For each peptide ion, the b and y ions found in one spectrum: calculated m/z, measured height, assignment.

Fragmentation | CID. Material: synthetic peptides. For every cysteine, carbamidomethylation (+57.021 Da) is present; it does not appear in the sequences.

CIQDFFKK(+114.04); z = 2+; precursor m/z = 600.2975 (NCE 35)
261.156 : 25 <y1>; 274.122 : 16 <b2>; 342.197 : 2 <y4(2+)>; 389.251 : 11 <y2>;
402.181 : 11 <b3>; 463.740 : 3 <y6(2+)>; 470.223 : 6 <b7(2+)>; 517.208 : 11 <b4>;
520.282 : 4 <y7(2+)>; 536.319 : 24 <y3>; 664.276 : 6 <b5>; 683.388 : 19 <y4>;
798.414 : 37 <y5>; 811.344 : 7 <b6>; 926.473 : 49 <y6>; 939.439 : 100 <b7>

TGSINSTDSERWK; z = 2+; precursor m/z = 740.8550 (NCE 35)
246.108 : 6 <b3>; 333.192 : 9 <y2>; 359.193 : 5 <b4>; 410.701 : 3 <y6(2+)>;
461.225 : 2 <y7(2+)>; 473.235 : 7 <b5>; 489.293 : 36 <y3>; 504.741 : 8 <y8(2+)>;
560.267 : 5 <b6>; 561.762 : 32 <y9(2+)>; 574.763 : 4 <b11(2+)>; 618.336 : 44 <y4>;
661.315 : 43 <b7>; 667.802 : 16 <b12(2+)>; 690.331 : 29 <y12(2+)>; 705.368 : 100 <y5>;
776.342 : 22 <b8>; 820.395 : 42 <y6>; 921.442 : 46 <y7>; 992.417 : 6 <b10>;
1008.474 : 67 <y8>; 1122.517 : 71 <y9>; 1148.518 : 21 <b11>; 1235.601 : 6 <y10>;
1334.597 : 18 <b12>

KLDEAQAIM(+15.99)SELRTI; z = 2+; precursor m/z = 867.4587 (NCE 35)
357.213 : 14 <b3>; 389.251 : 14 <y3>; 486.256 : 9 <b4>; 502.335 : 40 <y4>;
557.293 : 11 <b5>; 631.377 : 9 <y5>; 685.352 : 17 <b6>; 718.409 : 40 <y6>;
751.388 : 49 <b13(2+)>; 756.389 : 26 <b7>; 801.911 : 100 <b14(2+)>; 803.411 : 11 <y14(2+)>;
869.473 : 9 <b8>; 978.529 : 37 <y8>; 1016.508 : 11 <b9>; 1049.566 : 54 <y9>;
1103.540 : 3 <b10>; 1177.625 : 34 <y10>; 1232.583 : 20 <b11>; 1248.662 : 29 <y11>;
1345.667 : 9 <b12>; 1377.704 : 26 <y12>; 1492.731 : 20 <y13>; 1605.815 : 9 <y14>

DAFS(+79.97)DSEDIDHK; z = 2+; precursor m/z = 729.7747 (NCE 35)
284.172 : 17 <y2>; 334.140 : 5 <b3>; 399.199 : 12 <y3>; 422.196 : 1 <y7(2+)>;
479.709 : 5 <y8(2+)>; 501.138 : 3 <b4>; 512.283 : 11 <y4>; 563.208 : 3 <y9(2+)>;
616.165 : 10 <b5>; 627.310 : 15 <y5>; 656.722 : 4 <b11(2+)>; 672.261 : 100 <y11(2+)>;
703.197 : 4 <b6>; 756.352 : 7 <y6>; 832.240 : 4 <b7>; 843.384 : 23 <y7>;
947.267 : 4 <b8>; 958.411 : 7 <y8>; 1060.351 : 3 <b9>; 1125.410 : 6 <y9>;
1175.378 : 4 <b10>; 1312.437 : 3 <b11>

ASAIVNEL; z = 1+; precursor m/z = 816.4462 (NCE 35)
261.145 : 2 <y2>; 343.198 : 12 <b4>; 375.187 : 5 <y3>; 442.266 : 28 <b5>;
474.256 : 19 <y4>; 556.309 : 13 <b6>; 587.340 : 12 <y5>; 658.377 : 7 <y6>;
685.352 : 100 <b7>; 745.409 : 1 <y7>

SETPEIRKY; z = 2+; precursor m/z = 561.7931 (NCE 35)
182.081 : 2 <y1>; 217.082 : 19 <b2>; 310.176 : 3 <y2>; 318.130 : 13 <b3>;
354.706 : 6 <y5(2+)>; 403.232 : 45 <y6(2+)>; 453.756 : 100 <y7(2+)>; 466.277 : 8 <y3>;
471.256 : 6 <b8(2+)>; 518.277 : 2 <y8(2+)>; 544.225 : 8 <b5>; 579.361 : 12 <y4>;
708.404 : 6 <y5>; 805.457 : 78 <y6>; 813.410 : 3 <b7>; 906.504 : 11 <y7>;
941.505 : 3 <b8>

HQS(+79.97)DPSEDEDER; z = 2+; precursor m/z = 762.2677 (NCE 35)
266.125 : 18 <b2>; 304.162 : 39 <y2>; 419.188 : 6 <y3>; 433.123 : 5 <b3>;
488.656 : 4 <b8(2+)>; 548.231 : 71 <y4>; 645.203 : 9 <b5>; 663.258 : 17 <y5>;
693.738 : 8 <y11(2+)>; 732.235 : 2 <b6>; 792.301 : 5 <y6>; 861.277 : 6 <b7>;
879.333 : 6 <y7>; 976.304 : 100 <b8>; 1091.412 : 23 <y9>; 1105.347 : 2 <b9>;
1220.374 : 23 <b10>; 1258.411 : 12 <y10>; 1349.417 : 5 <b11>

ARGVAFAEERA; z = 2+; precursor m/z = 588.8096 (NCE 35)
228.146 : 7 <b2>; 246.156 : 15 <y2>; 285.167 : 2 <b3>; 288.143 : 5 <y5(2+)>;
301.674 : 2 <b6(2+)>; 361.677 : 2 <y6(2+)>; 375.199 : 55 <y3>; 384.235 : 6 <b4>;
397.196 : 1 <y7(2+)>; 401.714 : 2 <b8(2+)>; 446.730 : 1 <y8(2+)>; 455.272 : 5 <b5>;
466.235 : 1 <b9(2+)>; 475.241 : 2 <y9(2+)>; 504.241 : 6 <y4>; 544.286 : 18 <b10(2+)>;
553.291 : 100 <y10(2+)>; 575.278 : 8 <y5>; 602.341 : 11 <b6>; 673.378 : 15 <b7>;
722.347 : 14 <y6>; 793.384 : 18 <y7>; 802.421 : 84 <b8>; 892.452 : 4 <y8>;
931.463 : 23 <b9>; 949.474 : 35 <y9>

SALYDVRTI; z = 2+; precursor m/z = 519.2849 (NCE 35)
159.076 : 6 <b2>; 233.150 : 12 <y2>; 272.160 : 36 <b3>; 383.708 : 1 <y6(2+)>;
389.251 : 26 <y3>; 403.214 : 2 <b7(2+)>; 435.224 : 24 <b4>; 440.250 : 100 <y7(2+)>;
453.738 : 11 <b8(2+)>; 475.769 : 2 <y8(2+)>; 488.319 : 27 <y4>; 550.251 : 12 <b5>;
603.346 : 87 <y5>; 649.319 : 12 <b6>; 766.409 : 97 <y6>; 805.420 : 21 <b7>;
879.493 : 27 <y7>; 906.468 : 8 <b8>

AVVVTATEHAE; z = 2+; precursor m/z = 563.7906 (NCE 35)
171.113 : 10 <b2>; 219.098 : 9 <y2>; 270.181 : 36 <b3>; 356.156 : 13 <y3>;
369.250 : 30 <b4>; 379.669 : 2 <y7(2+)>; 429.204 : 3 <y8(2+)>; 454.745 : 6 <b9(2+)>;
470.297 : 47 <b5>; 478.738 : 30 <y9(2+)>; 485.199 : 20 <y4>; 490.264 : 20 <b10(2+)>;
528.272 : 5 <y10(2+)>; 541.334 : 30 <b6>; 586.247 : 49 <y5>; 642.382 : 9 <b7>;
657.284 : 45 <y6>; 758.332 : 100 <y7>; 771.425 : 8 <b8>; 857.400 : 57 <y8>;
908.484 : 23 <b9>; 956.468 : 49 <y9>; 979.521 : 20 <b10>

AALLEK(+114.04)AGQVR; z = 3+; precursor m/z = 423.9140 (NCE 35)
143.081 : 5 <b2>; 230.137 : 1 <y4(2+)>; 256.166 : 7 <b3>; 265.656 : 2 <y5(2+)>;
274.187 : 2 <y2>; 369.250 : 5 <b4>; 370.719 : 4 <b6(2+)>; 386.725 : 8 <y6(2+)>;
402.246 : 5 <y3>; 406.237 : 9 <b7(2+)>; 451.246 : 13 <y7(2+)>; 459.267 : 17 <y4>;
498.292 : 7 <b5>; 507.788 : 30 <y8(2+)>; 530.305 : 7 <y5>; 564.330 : 100 <y9(2+)>;
599.849 : 7 <y10(2+)>

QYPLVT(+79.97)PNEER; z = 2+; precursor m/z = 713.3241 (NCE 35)
292.129 : 7 <b2>; 304.162 : 3 <y2>; 389.182 : 1 <b3>; 433.204 : 1 <y3>;
502.266 : 1 <b4>; 519.237 : 4 <y8(2+)>; 547.247 : 3 <y4>; 567.763 : 100 <y9(2+)>;
601.334 : 9 <b5>; 644.300 : 20 <y5>; 649.295 : 5 <y10(2+)>; 782.348 : 1 <b6>;
825.314 : 48 <y6>; 924.382 : 13 <y7>; 1037.466 : 3 <y8>; 1134.519 : 30 <y9>

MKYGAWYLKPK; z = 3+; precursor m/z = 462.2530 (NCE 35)
243.176 : 3 <y4(2+)>; 244.166 : 7 <y2>; 260.143 : 8 <b2>; 324.708 : 10 <y5(2+)>;
369.176 : 6 <b6(2+)>; 372.261 : 9 <y3>; 417.747 : 6 <y6(2+)>; 423.206 : 4 <b3>;
450.707 : 12 <b7(2+)>; 453.266 : 4 <y7(2+)>; 481.777 : 9 <y8(2+)>; 485.345 : 23 <y4>;
507.249 : 1 <b8(2+)>; 551.265 : 4 <b5>; 563.308 : 100 <y9(2+)>; 571.297 : 1 <b9(2+)>;
619.823 : 2 <b10(2+)>; 627.356 : 37 <y10(2+)>; 648.408 : 18 <y5>; 737.344 : 8 <b6>;
834.487 : 2 <y6>; 900.407 : 2 <b7>